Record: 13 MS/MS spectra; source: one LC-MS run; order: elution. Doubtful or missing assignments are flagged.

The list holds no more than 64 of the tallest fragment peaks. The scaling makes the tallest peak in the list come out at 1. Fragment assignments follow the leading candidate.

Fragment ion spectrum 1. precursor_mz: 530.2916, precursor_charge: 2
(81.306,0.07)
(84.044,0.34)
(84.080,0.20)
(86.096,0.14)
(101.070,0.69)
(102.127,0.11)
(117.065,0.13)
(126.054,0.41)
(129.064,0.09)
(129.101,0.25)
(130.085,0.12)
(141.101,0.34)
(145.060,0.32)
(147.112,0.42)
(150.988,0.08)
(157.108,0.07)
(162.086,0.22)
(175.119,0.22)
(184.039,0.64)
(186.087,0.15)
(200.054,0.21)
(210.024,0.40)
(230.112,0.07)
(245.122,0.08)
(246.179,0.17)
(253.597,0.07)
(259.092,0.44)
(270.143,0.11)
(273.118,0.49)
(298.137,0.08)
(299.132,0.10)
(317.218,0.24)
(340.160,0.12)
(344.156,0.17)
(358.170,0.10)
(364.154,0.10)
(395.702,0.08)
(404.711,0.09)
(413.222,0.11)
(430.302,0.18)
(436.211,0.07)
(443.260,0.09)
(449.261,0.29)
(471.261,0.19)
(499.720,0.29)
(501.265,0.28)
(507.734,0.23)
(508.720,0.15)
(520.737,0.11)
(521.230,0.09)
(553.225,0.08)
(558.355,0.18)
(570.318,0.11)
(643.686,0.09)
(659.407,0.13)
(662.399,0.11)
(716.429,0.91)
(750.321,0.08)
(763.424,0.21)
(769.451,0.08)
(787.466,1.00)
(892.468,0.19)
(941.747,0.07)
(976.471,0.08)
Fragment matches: 147.112 is y1 +K; 246.179 is y2 +V; 317.218 is y3 +A; 430.302 is y4 +I; 558.355 is y5 +Q; 659.407 is y6 +T; 716.429 is y7 +G; 787.466 is y8 +A; 145.060 is b2 +SG; 273.118 is b3 +Q; 344.156 is b4 +A; 129.101 is y1-H2O; 130.085 is y1-NH3; 769.451 is y8-H2O; 449.261 is y9-H2O 2+; 117.065 is a2; 245.122 is a3; 230.112 is AGT internal; 358.170 is QAGT internal; 84.044 is immonium Q-NH3; 84.080 is immonium K-NH3; 86.096 is immonium L/I; 101.070 is immonium Q
Putative peptide: SGQAGTQIAVK
Match probability: 99%
Competing matches: none found
Molecular formula: C44H78N14O16
Calculated monoisotopic mass: 1058.5720 Da
Error: -3.2 ppm
Cleavages seen: 9 of 10
Taxon: Methanococcus maripaludis

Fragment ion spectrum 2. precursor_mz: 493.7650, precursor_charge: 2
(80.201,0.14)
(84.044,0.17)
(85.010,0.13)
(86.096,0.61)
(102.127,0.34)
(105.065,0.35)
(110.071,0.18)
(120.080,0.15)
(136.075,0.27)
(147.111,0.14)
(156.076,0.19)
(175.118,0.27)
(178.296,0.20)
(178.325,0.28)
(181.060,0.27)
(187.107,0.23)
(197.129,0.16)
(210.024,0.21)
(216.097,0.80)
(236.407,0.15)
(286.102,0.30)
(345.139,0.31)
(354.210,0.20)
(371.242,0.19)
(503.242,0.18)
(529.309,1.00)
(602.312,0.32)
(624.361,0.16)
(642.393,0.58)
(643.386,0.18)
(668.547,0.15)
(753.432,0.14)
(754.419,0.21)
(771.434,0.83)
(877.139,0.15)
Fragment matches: 175.118 is y1 +R; 371.242 is y3 +PV; 529.309 is y5 +GT; 642.393 is y6 +I; 771.434 is y7 +E; 216.097 is b2 +SQ; 345.139 is b3 +E; 354.210 is y3-NH3; 753.432 is y7-H2O; 754.419 is y7-NH3; 197.129 is PV internal; 84.044 is immonium E-H2O; 86.096 is immonium L/I
Putative peptide: SQEIGTPVR
Match probability: 99%
Competing matches: none found
Molecular formula: C41H71N13O15
Calculated monoisotopic mass: 985.5193 Da
Error: -3.9 ppm
Cleavages seen: 5 of 8
Taxon: Methanococcus maripaludis

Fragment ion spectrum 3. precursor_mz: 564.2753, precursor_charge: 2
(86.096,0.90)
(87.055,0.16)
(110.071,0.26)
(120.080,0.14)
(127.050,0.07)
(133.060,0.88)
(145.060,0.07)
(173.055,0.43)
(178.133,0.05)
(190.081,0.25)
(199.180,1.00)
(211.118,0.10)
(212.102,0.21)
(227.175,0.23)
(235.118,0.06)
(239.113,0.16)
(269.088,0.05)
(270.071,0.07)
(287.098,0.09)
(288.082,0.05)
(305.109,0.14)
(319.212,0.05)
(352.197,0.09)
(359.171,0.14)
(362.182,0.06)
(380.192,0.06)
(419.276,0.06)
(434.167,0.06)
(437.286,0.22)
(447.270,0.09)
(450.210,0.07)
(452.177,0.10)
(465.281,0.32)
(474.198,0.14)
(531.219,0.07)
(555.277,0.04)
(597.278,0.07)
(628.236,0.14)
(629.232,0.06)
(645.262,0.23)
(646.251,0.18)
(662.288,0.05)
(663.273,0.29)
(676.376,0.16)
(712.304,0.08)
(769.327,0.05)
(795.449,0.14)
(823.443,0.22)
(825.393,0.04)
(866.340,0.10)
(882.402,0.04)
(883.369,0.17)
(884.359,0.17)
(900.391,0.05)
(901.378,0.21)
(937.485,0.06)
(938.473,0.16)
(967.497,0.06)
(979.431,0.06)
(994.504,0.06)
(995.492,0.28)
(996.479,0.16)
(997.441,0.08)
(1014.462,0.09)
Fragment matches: no ion series assigned
Putative peptide: unknown

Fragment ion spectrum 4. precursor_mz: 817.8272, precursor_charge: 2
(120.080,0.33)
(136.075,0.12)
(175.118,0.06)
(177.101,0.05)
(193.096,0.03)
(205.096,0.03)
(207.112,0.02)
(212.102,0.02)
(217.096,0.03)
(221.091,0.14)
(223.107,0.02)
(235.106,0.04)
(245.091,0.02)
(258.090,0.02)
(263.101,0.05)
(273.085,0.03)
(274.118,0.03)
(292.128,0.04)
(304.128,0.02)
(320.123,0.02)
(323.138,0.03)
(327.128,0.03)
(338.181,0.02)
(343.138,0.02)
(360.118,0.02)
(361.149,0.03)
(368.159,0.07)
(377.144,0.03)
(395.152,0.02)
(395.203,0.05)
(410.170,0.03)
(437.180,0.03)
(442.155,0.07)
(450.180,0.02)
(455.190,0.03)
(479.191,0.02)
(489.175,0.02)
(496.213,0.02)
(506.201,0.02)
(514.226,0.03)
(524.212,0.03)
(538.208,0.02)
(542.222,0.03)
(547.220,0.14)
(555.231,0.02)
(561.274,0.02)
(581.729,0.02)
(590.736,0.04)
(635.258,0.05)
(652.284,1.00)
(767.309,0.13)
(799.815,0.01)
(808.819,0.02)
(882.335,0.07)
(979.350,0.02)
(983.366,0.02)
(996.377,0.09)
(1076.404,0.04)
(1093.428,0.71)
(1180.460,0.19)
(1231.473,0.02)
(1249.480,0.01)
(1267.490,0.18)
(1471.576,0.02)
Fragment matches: 175.118 is y1 +R; 338.181 is y2 +Y; 395.203 is y3 +G; 555.231 is y4 +C[+57.0215]; 652.284 is y5 +P; 767.309 is y6 +D; 882.335 is y7 +D; 996.377 is y8 +N; 1093.428 is y9 +P; 547.220 is y9 2+; 1180.460 is y10 +S; 590.736 is y10 2+; 1267.490 is y11 +S; 1471.576 is y13 +GF; 221.091 is b2 +YG; 368.159 is b3 +F; 455.190 is b4 +S; 542.222 is b5 +S; 983.366 is b9; 538.208 is y4-NH3; 635.258 is y5-NH3; 979.350 is y8-NH3; 1076.404 is y9-NH3; 581.729 is y10-H2O 2+; 1249.480 is y11-H2O; 437.180 is b4-H2O; 524.212 is b5-H2O; 193.096 is a2; 514.226 is a5; 808.819 is precursor-H2O 2+; 177.101 is GF-CO internal; 205.096 is GF internal; 207.112 is FS-CO internal; 212.102 is PN internal; 217.096 is FS-H2O internal; 235.106 is FS internal; 258.090 is PC[+57.0215] internal; 274.118 is GFS-H2O internal; 292.128 is GFS internal; 327.128 is PND internal; 442.155 is PNDD internal; 120.080 is immonium F; 136.075 is immonium Y
Putative peptide: YGFSSPNDDPC[+57.0215]GYR
Match probability: 99%
Competing matches: none found
Molecular formula: C70H95N19O25S
Calculated monoisotopic mass: 1633.6467 Da
Error: -4.2 ppm
Cleavages seen: 13 of 13
Taxon: Methanococcus maripaludis

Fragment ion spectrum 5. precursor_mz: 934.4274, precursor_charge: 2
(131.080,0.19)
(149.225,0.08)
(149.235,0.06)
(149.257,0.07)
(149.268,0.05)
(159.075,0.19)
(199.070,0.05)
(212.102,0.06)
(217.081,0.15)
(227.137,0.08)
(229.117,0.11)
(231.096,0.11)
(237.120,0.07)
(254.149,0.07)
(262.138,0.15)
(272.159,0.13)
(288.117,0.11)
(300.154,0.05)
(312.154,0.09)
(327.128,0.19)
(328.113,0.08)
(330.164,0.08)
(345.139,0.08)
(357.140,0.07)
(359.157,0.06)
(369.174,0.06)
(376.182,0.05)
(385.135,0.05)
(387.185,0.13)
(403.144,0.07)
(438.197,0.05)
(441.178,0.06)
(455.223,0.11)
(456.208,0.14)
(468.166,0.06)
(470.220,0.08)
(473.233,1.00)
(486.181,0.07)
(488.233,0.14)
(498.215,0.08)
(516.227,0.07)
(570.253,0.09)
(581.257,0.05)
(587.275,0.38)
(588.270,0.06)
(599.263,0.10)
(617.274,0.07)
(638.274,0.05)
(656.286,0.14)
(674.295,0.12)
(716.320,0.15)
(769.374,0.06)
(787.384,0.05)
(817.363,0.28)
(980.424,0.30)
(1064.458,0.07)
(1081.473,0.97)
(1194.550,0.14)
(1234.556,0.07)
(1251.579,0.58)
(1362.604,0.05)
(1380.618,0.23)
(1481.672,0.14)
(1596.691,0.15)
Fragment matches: 262.138 is y2 +DK; 376.182 is y3 +N; 473.233 is y4 +P; 587.275 is y5 +N; 716.320 is y6 +E; 817.363 is y7 +T; 980.424 is y8 +Y; 1081.473 is y9 +T; 1194.550 is y10 +I; 1251.579 is y11 +G; 1380.618 is y12 +E; 1481.672 is y13 +T; 1596.691 is y14 +D; 159.075 is b2 +SA; 272.159 is b3 +L; 387.185 is b4 +D; 488.233 is b5 +T; 617.274 is b6 +E; 674.295 is b7 +G; 787.384 is b8 +I; 359.157 is y3-NH3; 455.223 is y4-H2O; 456.208 is y4-NH3; 570.253 is y5-NH3; 1234.556 is y11-NH3; 1362.604 is y12-H2O; 254.149 is b3-H2O; 369.174 is b4-H2O; 470.220 is b5-H2O; 599.263 is b6-H2O; 656.286 is b7-H2O; 769.374 is b8-H2O; 131.080 is a2; 199.070 is DT-H2O internal; 212.102 is NP internal; 217.081 is DT internal; 229.117 is LD internal; 231.096 is TE internal; 288.117 is TEG internal; 300.154 is ALD internal; 312.154 is LDT-H2O internal; 327.128 is PND internal; 330.164 is LDT internal; 345.139 is TEN internal; 403.144 is DTEG internal
Putative peptide: SALDTEGITYTENPNDK
Match probability: 99%
Competing matches: none found
Molecular formula: C78H122N20O33
Calculated monoisotopic mass: 1866.8483 Da
Error: -4.3 ppm
Cleavages seen: 14 of 16
Taxon: Methanococcus maripaludis

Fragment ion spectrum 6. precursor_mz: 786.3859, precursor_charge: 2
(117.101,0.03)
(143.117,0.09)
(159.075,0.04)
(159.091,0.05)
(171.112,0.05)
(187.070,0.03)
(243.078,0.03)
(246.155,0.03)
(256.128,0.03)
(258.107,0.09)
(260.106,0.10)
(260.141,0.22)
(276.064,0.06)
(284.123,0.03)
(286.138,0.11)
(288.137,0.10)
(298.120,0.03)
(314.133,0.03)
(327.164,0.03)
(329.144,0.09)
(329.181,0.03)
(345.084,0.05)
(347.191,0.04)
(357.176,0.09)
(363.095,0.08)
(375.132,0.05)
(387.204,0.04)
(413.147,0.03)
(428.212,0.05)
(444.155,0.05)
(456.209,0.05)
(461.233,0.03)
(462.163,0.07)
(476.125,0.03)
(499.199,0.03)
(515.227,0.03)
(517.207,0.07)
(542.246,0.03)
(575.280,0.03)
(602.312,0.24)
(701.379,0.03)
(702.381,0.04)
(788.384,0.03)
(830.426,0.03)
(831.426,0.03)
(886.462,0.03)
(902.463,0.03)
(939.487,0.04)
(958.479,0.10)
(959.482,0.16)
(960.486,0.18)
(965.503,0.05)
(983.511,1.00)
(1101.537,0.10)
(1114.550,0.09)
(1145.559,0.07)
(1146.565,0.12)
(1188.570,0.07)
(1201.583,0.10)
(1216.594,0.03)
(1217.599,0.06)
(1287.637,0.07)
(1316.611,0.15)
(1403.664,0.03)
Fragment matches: 347.191 is y3 +AEK; 602.312 is y6 +PSA; 701.379 is y7 +V; 830.426 is y8 +E; 958.479 is y10 +GA; 171.112 is b2 +AV; 286.138 is b3 +D; 357.176 is b4 +A; 428.212 is b5 +A; 329.181 is y3-H2O; 143.117 is a2; 159.091 is immonium W
Putative peptide: AVDAAWGAEVPSAAEK
Match probability: 99%
Competing matches: none found
Molecular formula: C69H106N18O24
Calculated monoisotopic mass: 1570.7627 Da
Error: -3.5 ppm
Cleavages seen: 9 of 15

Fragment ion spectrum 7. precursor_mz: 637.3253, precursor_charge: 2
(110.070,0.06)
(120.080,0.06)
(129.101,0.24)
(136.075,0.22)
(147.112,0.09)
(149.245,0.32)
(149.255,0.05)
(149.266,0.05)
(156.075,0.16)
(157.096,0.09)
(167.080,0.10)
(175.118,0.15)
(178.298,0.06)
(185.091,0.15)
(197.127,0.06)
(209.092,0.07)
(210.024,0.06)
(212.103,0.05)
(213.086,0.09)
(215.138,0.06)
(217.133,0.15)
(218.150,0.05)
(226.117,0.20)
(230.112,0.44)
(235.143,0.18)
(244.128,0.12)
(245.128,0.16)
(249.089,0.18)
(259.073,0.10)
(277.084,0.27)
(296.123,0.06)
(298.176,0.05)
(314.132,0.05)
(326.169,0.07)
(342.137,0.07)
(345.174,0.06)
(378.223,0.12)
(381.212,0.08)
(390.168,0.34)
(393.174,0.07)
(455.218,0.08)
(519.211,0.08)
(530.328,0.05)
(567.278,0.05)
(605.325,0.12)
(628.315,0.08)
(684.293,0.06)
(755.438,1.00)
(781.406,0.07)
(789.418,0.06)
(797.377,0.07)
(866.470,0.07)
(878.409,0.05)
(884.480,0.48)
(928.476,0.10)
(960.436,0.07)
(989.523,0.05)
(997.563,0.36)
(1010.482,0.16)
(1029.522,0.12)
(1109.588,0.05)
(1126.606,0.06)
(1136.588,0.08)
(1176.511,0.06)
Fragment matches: 175.118 is y1 +R; 530.328 is y4 +LLE; 755.438 is y6 +PQ; 378.223 is y6 2+; 884.480 is y7 +E; 997.563 is y8 +I; 1126.606 is y9 +E; 277.084 is b2 +M[+15.9949]E; 390.168 is b3 +I; 519.211 is b4 +E; 866.470 is y7-H2O; 1109.588 is y9-NH3; 213.086 is b2-CH4SO; 259.073 is b2-H2O; 326.169 is b3-CH4SO; 249.089 is a2; 605.325 is precursor-CH4SO 2+; 628.315 is precursor-H2O 2+
Putative peptide: M[+15.9949]EIEPQLLER
Match probability: 90%
Competing matches: none found
Molecular formula: C54H92N14O19S
Calculated monoisotopic mass: 1272.6384 Da
Error: -1.8 ppm
Cleavages seen: 6 of 9
Taxon: Methanococcus maripaludis

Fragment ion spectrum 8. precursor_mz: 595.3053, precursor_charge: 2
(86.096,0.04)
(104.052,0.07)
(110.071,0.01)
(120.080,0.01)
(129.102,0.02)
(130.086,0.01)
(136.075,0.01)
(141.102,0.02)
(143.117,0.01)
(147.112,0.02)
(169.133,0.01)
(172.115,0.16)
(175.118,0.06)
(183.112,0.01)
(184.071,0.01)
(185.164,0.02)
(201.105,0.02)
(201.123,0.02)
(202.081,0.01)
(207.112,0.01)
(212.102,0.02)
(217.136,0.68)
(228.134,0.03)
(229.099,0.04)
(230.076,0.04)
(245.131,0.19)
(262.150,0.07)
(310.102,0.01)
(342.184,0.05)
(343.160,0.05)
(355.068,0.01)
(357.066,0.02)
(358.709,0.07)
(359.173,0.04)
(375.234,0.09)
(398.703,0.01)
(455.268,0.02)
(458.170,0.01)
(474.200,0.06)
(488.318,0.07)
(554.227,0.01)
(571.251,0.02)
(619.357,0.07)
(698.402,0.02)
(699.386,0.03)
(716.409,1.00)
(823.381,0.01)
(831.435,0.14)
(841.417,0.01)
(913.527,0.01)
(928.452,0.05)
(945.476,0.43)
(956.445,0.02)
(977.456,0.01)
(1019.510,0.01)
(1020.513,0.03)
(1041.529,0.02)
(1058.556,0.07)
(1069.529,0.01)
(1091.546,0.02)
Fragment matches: 175.118 is y1 +R; 262.150 is y2 +S; 375.234 is y3 +I; 488.318 is y4 +I; 619.357 is y5 +M; 716.409 is y6 +P; 358.709 is y6 2+; 831.435 is y7 +D; 945.476 is y8 +N; 1058.556 is y9 +L; 245.131 is b2 +ML; 359.173 is b3 +N; 474.200 is b4 +D; 571.251 is b5 +P; 928.452 is b8 +MII; 698.402 is y6-H2O; 699.386 is y6-NH3; 1041.529 is y9-NH3; 554.227 is b5-NH3; 217.136 is a2; 183.112 is IS-H2O internal; 201.105 is PM-CO internal; 201.123 is IS internal; 202.081 is ND-CO internal; 228.134 is LN internal; 229.099 is PM internal; 230.076 is ND internal; 342.184 is PMI internal; 343.160 is LND internal; 455.268 is PMII internal; 458.170 is NDPM internal; 86.096 is immonium L/I; 104.052 is immonium M
Putative peptide: MLNDPMIISR
Match probability: 99%
Competing matches: none found
Molecular formula: C50H88N14O15S2
Calculated monoisotopic mass: 1188.5995 Da
Error: -2.9 ppm
Cleavages seen: 9 of 9

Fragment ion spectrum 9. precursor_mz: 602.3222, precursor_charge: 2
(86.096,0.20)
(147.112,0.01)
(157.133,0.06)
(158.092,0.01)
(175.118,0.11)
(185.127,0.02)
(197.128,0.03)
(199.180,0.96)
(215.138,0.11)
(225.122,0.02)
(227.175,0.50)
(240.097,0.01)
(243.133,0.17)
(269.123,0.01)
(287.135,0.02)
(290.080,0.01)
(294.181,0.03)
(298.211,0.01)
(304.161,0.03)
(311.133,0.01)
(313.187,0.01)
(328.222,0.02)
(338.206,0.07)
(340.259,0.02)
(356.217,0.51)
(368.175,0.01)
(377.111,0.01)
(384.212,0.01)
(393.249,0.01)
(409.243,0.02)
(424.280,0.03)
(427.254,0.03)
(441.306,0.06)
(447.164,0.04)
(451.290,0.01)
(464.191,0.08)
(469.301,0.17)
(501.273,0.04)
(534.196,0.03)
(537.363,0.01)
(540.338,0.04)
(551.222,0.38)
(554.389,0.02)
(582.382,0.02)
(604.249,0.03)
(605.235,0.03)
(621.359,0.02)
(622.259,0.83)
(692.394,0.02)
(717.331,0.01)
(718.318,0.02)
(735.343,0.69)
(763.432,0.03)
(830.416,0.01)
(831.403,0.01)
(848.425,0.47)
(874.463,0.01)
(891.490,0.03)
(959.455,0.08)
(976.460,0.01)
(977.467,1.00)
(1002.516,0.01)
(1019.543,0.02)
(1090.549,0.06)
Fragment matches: 175.118 is y1 +R; 304.161 is y2 +E; 464.191 is y3 +C[+57.0215]; 551.222 is y4 +S; 622.259 is y5 +A; 735.343 is y6 +L; 368.175 is y6 2+; 848.425 is y7 +L; 977.467 is y8 +E; 1090.549 is y9 +I; 227.175 is b2 +LI; 356.217 is b3 +E; 469.301 is b4 +L; 582.382 is b5 +L; 158.092 is y1-NH3; 287.135 is y2-NH3; 447.164 is y3-NH3; 534.196 is y4-NH3; 604.249 is y5-H2O; 605.235 is y5-NH3; 717.331 is y6-H2O; 718.318 is y6-NH3; 830.416 is y7-H2O; 831.403 is y7-NH3; 959.455 is y8-H2O; 338.206 is b3-H2O; 451.290 is b4-H2O; 199.180 is a2; 328.222 is a3; 441.306 is a4; 554.389 is a5; 157.133 is LA-CO internal; 185.127 is LA internal; 215.138 is IE-CO internal; 225.122 is IE-H2O internal; 243.133 is IE internal; 290.080 is C[+57.0215]E internal; 298.211 is LLA internal; 377.111 is SC[+57.0215]E internal; 427.254 is ELLA internal; 86.096 is immonium L/I
Putative peptide: LIELLASC[+57.0215]ER
Match probability: 99%
Competing matches: none found
Molecular formula: C51H90N14O17S
Calculated monoisotopic mass: 1202.6329 Da
Error: -2.5 ppm
Cleavages seen: 9 of 9

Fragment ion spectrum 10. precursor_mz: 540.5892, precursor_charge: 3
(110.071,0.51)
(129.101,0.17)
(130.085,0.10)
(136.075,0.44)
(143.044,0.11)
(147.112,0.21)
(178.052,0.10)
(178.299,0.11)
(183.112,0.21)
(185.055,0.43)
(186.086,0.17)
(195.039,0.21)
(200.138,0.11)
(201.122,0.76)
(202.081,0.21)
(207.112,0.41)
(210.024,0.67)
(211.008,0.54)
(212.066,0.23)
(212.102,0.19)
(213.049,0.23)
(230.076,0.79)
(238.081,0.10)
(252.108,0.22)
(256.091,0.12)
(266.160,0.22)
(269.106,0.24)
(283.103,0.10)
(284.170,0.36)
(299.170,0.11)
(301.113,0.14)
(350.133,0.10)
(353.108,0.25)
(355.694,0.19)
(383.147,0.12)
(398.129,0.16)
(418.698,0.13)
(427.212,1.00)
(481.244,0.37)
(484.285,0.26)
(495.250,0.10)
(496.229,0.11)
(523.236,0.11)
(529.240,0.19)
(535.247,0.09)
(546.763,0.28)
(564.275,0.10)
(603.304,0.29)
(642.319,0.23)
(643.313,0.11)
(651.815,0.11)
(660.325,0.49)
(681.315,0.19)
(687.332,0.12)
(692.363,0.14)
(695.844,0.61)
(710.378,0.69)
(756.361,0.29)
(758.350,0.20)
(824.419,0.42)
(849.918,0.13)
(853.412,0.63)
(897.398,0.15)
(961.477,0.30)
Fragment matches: 147.112 is y1 +K; 284.170 is y2 +H; 484.285 is y4 +SI; 710.378 is y6 +PE; 355.694 is y6 2+; 824.419 is y7 +N; 961.477 is y8 +H; 481.244 is y8 2+; 546.763 is y9 2+ +M; 603.304 is y10 2+ +L; 660.325 is y11 2+ +N; 695.844 is y12 2+ +A; 230.076 is b2 +DN; 301.113 is b3 +A; 129.101 is y1-H2O; 130.085 is y1-NH3; 266.160 is y2-H2O; 692.363 is y6-H2O; 651.815 is y11-NH3 2+; 687.332 is y12-NH3 2+; 212.066 is b2-H2O; 213.049 is b2-NH3; 283.103 is b3-H2O; 398.129 is b4-NH3; 202.081 is a2; 183.112 is SI-H2O internal; 186.086 is NA internal; 201.122 is SI internal; 212.102 is NP internal; 252.108 is HN internal; 269.106 is MH internal; 299.170 is ANL internal; 383.147 is MHN internal; 496.229 is NLMH internal; 564.275 is PESIH internal; 110.071 is immonium H
Putative peptide: DNANLMHNPESIHK
Match probability: 99%
Competing matches: none found
Molecular formula: C67H106N22O23S
Calculated monoisotopic mass: 1618.7522 Da
Error: -4.0 ppm
Cleavages seen: 10 of 13

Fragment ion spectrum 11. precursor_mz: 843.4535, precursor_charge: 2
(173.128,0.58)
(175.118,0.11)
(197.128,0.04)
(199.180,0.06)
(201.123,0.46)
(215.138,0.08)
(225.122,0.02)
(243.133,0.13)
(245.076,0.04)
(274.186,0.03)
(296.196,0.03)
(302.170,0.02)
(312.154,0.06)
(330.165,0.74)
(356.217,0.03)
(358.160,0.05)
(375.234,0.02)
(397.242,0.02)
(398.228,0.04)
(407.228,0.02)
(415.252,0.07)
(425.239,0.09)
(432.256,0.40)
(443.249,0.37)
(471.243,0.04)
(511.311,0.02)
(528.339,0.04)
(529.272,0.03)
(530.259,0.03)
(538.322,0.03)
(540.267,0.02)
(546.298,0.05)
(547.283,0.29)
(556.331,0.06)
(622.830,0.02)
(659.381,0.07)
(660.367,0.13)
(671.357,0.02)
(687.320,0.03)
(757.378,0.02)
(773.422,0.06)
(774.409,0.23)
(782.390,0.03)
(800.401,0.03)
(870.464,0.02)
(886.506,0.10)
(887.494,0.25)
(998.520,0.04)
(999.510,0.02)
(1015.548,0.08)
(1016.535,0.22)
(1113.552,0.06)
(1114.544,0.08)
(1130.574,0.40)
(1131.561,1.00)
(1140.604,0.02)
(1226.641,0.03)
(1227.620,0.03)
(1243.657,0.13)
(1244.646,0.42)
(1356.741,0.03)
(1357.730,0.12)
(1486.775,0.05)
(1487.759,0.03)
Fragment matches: 175.118 is y1 +R; 274.186 is y2 +V; 375.234 is y3 +T; 432.256 is y4 +G; 546.298 is y5 +N; 659.381 is y6 +I; 773.422 is y7 +N; 886.506 is y8 +L; 1015.548 is y9 +E; 1130.574 is y10 +D; 1243.657 is y11 +I; 1356.741 is y12 +L; 201.123 is b2 +SL; 330.165 is b3 +E; 443.249 is b4 +L; 556.331 is b5 +I; 671.357 is b6 +D; 800.401 is b7 +E; 1140.604 is b10 +LNI; 529.272 is y5-NH3; 998.520 is y9-NH3; 1113.552 is y10-NH3; 1226.641 is y11-NH3; 312.154 is b3-H2O; 425.239 is b4-H2O; 538.322 is b5-H2O; 782.390 is b7-H2O; 173.128 is a2; 302.170 is a3; 415.252 is a4; 528.339 is a5; 215.138 is LE-CO internal; 225.122 is LE-H2O internal; 243.133 is LE internal; 245.076 is DE internal; 356.217 is LEL internal; 358.160 is IDE internal; 471.243 is ELID internal
Putative peptide: SLELIDELNINGTVR
Match probability: 99%
Competing matches: none found
Molecular formula: C72H124N20O26
Calculated monoisotopic mass: 1684.8996 Da
Error: -4.2 ppm
Cleavages seen: 13 of 14

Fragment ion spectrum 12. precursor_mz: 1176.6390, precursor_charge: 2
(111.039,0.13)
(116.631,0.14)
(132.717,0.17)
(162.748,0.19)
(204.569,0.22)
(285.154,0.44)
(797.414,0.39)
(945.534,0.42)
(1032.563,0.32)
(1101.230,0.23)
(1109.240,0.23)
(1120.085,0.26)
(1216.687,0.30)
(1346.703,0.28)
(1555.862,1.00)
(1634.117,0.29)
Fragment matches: 945.534 is y8; 1032.563 is y9 +S; 1216.687 is y11 +AI; 1555.862 is y14 +PLE; 285.154 is b3 +GNL; 797.414 is b8
Putative peptide: GNLVAENVPLEAISPLYNPTIK
Match probability: 60%
Competing matches: none found

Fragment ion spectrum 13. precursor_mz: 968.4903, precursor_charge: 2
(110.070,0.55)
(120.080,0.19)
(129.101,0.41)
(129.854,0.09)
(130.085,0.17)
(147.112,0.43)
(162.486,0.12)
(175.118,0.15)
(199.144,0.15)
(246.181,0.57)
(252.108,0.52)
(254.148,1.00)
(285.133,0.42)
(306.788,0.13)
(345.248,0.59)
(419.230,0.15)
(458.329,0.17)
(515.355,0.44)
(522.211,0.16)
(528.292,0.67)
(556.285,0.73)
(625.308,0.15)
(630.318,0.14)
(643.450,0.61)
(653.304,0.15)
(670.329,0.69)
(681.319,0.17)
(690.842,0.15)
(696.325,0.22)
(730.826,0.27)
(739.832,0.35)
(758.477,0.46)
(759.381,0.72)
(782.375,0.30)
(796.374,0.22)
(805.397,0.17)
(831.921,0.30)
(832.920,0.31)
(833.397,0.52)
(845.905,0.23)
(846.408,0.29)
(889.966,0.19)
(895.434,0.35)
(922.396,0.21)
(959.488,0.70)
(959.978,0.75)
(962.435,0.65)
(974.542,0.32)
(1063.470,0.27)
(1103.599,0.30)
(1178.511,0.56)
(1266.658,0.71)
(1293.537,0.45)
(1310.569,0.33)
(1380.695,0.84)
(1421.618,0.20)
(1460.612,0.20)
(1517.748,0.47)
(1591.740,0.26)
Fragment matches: 147.112 is y1 +K; 246.181 is y2 +V; 345.248 is y3 +V; 458.329 is y4 +I; 515.355 is y5 +G; 643.450 is y6 +K; 758.477 is y7 +D; 974.542 is y9 +TD; 1103.599 is y10 +E; 1266.658 is y11 +Y; 1380.695 is y12 +N; 690.842 is y12 2+; 1517.748 is y13 +H; 759.381 is y13 2+; 832.920 is y14 2+ +F; 419.230 is b4; 556.285 is b5 +H; 670.329 is b6 +N; 833.397 is b7 +Y; 962.435 is b8 +E; 1063.470 is b9 +T; 1178.511 is b10 +D; 1293.537 is b11 +D; 1421.618 is b12 +K; 739.832 is b13 2+ +G; 1591.740 is b14 +I; 796.374 is b14 2+; 845.905 is b15 2+ +V; 895.434 is b16 2+ +V; 129.101 is y1-H2O; 130.085 is y1-NH3; 625.308 is y11-NH3 2+; 254.148 is b3-H2O; 653.304 is b6-NH3; 730.826 is b13-H2O 2+; 528.292 is a5; 805.397 is a7; 959.488 is precursor-H2O 2+; 959.978 is precursor-NH3 2+; 199.144 is VV internal; 252.108 is HN internal; 285.133 is FH internal; 110.070 is immonium H; 120.080 is immonium F; 846.408 is b15 2+ 13C
Putative peptide: GTLFHNYETDDKGIVVK
Match probability: 99%
Competing matches: none found
Molecular formula: C87H134N22O28
Calculated monoisotopic mass: 1934.9738 Da
Error: -4.0 ppm
Cleavages seen: 14 of 16

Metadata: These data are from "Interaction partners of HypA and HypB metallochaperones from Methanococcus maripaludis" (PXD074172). Taxonomy: Methanococcus maripaludis. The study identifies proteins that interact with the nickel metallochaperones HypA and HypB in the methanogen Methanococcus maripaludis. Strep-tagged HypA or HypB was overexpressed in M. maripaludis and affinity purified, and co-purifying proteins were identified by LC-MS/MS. Experimental condition: material: Strep-Tactin affinity-purified protein complexes. Proteolysis was carried out with trypsin. These spectra were measured on Orbitrap Fusion Lumos.